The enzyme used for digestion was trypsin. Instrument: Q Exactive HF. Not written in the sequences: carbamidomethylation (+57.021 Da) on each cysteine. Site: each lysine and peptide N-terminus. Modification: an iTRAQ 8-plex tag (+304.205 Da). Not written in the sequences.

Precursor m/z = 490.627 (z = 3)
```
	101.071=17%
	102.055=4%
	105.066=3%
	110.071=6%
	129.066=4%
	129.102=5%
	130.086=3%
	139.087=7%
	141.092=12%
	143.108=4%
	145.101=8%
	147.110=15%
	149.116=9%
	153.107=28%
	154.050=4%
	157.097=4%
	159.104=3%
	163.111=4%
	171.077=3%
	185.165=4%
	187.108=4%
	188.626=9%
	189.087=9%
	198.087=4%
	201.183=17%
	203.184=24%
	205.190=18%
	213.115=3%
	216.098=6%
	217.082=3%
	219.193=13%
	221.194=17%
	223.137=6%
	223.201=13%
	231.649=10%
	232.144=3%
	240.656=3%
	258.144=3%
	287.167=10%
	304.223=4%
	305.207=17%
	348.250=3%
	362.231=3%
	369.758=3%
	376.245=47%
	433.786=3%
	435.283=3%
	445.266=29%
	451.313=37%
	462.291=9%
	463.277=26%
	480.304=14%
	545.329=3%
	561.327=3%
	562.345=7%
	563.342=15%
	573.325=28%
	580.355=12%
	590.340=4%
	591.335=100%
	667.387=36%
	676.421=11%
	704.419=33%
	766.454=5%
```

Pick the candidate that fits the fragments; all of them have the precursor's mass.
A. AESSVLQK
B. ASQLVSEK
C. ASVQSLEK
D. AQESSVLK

(B)
Ion matches (b and y): 2 for A, 8 for B, 5 for C and 2 for D.

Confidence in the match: 0.99
Marked peaks: 451.31 y(1), 580.36 y(2), 667.39 y(3), 766.45 y(4), 376.25 b(1), 463.28 b(2), 591.34 b(3), 704.42 b(4), 562.35 y(2)-H2O, 445.27 b(2)-H2O, 573.33 b(3)-H2O, 348.25 a(1), 435.28 a(2), 563.34 a(3), 676.42 a(4), 187.11 internal VS, 189.09 internal SE-CO, 198.09 internal SQ-H2O, 216.10 internal SQ, 217.08 internal SE, 101.07 immonium Q, 102.06 immonium E, 305.21 whole tag